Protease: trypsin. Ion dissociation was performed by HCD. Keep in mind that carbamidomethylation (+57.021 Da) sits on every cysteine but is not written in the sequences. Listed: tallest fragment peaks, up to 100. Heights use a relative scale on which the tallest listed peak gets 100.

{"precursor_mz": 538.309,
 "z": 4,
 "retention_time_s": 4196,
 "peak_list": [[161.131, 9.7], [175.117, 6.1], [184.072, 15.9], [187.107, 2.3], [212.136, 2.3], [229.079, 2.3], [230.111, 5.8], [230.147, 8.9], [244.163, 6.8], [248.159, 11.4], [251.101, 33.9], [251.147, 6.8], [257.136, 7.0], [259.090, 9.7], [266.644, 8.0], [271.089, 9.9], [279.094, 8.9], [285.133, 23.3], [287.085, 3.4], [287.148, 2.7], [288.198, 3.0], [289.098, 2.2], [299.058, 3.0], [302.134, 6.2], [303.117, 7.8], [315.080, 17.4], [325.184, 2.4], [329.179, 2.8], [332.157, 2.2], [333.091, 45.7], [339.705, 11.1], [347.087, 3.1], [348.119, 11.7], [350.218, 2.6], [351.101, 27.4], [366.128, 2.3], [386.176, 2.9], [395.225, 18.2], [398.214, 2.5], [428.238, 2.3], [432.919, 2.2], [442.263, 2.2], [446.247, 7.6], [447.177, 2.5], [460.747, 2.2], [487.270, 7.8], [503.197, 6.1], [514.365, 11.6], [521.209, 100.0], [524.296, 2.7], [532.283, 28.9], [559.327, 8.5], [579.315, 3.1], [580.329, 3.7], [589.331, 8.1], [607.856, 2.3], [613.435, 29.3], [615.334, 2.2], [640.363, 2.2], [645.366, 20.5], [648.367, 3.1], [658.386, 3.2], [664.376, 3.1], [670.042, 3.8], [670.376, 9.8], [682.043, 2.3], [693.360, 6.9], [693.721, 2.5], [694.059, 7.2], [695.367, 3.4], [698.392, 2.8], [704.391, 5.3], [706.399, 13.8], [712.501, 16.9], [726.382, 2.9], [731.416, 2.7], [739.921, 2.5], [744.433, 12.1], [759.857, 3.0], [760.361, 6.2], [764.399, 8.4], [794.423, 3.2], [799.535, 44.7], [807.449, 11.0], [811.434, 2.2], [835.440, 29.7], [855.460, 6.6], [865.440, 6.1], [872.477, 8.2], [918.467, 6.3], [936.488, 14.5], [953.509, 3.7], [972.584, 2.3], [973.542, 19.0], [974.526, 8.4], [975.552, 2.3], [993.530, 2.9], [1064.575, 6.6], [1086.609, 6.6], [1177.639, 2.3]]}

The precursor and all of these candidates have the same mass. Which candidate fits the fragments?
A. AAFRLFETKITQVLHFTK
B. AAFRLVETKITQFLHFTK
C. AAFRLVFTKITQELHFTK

The answer is AAFRLFETKITQVLHFTK, option A. Counting the matched b and y ions gives 21 for A, 10 for B and 9 for C.

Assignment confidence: very high, 99%
Peak assignments: [(835.44, "b7"), (532.28, "y4"), (645.37, "y5"), (973.54, "y8"), (395.23, "y3"), (936.49, "b8"), (706.40, "b6"), (744.43, "y6"), (248.16, "y2"), (230.15, "y2-H2O"), (559.33, "b5"), (872.48, "y7"), (589.33, "b10(2+)"), (266.64, "y4(2+)"), (487.27, "y8(2+)"), (446.25, "b4"), (1086.61, "y9"), (1064.58, "b9"), (855.46, "y7-NH3"), (918.47, "b8-H2O"), (670.04, "y16(3+)"), (580.33, "b10-H2O(2+)"), (695.37, "b12-NH3(2+)"), (658.39, "y11(2+)"), (993.53, "b17-H2O(2+)"), (386.18, "HFT internal"), (329.18, "TQV internal"), (350.22, "VLH internal"), (398.21, "LHF internal"), (693.72, "y17(3+)"), (325.18, "y8(3+)"), (428.24, "b4-H2O"), (1177.64, "b10"), (607.86, "y10(2+)"), (442.26, "ITQV internal")]